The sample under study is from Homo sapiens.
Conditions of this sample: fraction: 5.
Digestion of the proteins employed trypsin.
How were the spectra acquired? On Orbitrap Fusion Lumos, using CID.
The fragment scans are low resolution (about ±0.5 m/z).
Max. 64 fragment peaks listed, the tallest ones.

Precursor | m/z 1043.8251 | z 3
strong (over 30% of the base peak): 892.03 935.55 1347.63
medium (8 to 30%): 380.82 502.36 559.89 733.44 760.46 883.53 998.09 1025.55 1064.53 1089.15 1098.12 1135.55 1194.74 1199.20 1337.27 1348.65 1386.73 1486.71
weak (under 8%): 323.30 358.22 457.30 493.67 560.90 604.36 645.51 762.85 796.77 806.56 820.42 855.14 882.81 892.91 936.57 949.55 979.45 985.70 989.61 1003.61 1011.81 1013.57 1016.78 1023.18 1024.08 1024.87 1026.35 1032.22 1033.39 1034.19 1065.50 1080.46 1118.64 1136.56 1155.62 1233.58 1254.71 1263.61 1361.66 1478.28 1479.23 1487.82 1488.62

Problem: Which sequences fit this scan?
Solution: [TMT6plex]-QVFESDEAPDGNSYQDDQDDLK[TMT6plex]R (99%)

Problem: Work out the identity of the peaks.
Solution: 323.30 (y3^2) | 358.22 (b1) | 380.82 (y4^2) | 457.30 (b2) | 502.36 (y6^2) | 559.89 (y7^2) | 604.36 (b3) | 645.51 (y3) | 733.44 (b4) | 760.46 (y4) | 762.85 (y10^2) | 806.56 (y11^2) | 820.42 (b5) | 892.03 (y13^2) | 935.55 (b6) | 936.57 (b6 isotope) | 998.09 (y15^2) | 1003.61 (y6) | 1064.53 (b7) | 1065.50 (b7 isotope) | 1089.15 (y17-H2O^2) | 1098.12 (y17^2) | 1118.64 (y7) | 1135.55 (b8) | 1136.56 (b8 isotope) | 1155.62 (y18^2) | 1199.20 (y19^2) | 1233.58 (y8) | 1263.61 (y20^2) | 1337.27 (y21^2) | 1347.63 (b10) | 1348.65 (b10 isotope) | 1361.66 (y9) | 1386.73 (y22^2) | 1478.28 (b22^2)